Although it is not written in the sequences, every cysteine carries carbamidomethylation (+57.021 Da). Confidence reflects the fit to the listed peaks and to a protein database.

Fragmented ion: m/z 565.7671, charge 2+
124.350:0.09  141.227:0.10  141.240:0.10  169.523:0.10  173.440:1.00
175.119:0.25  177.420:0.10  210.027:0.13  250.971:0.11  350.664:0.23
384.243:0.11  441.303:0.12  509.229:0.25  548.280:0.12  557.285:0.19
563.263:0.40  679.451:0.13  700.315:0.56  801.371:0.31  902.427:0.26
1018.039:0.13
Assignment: LDTTHCVER 99%
Modifications: only the fixed ones
Molecular formula: C45H75N15O17S
Precursor mass error: +0.9 ppm
Explained intensity: 47%
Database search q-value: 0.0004
Protein match: Centrosomal protein of 104 kDa (Cep104, Q80V31)
Organism: Mus musculus
Fragment assignments:
175.12	y1
563.26	y4
700.32	y5
350.66	y5 2+
801.37	y6
902.43	y7
509.23	y8 2+

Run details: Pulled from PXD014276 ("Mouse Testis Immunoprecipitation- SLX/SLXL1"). Sample organism: Mus musculus. Recorded for this sample: material: testis lysate; treatment: SLX/SLXL1 antibody immunoprecipitation. Peptides were generated by digestion with trypsin. Fragmentation type: HCD.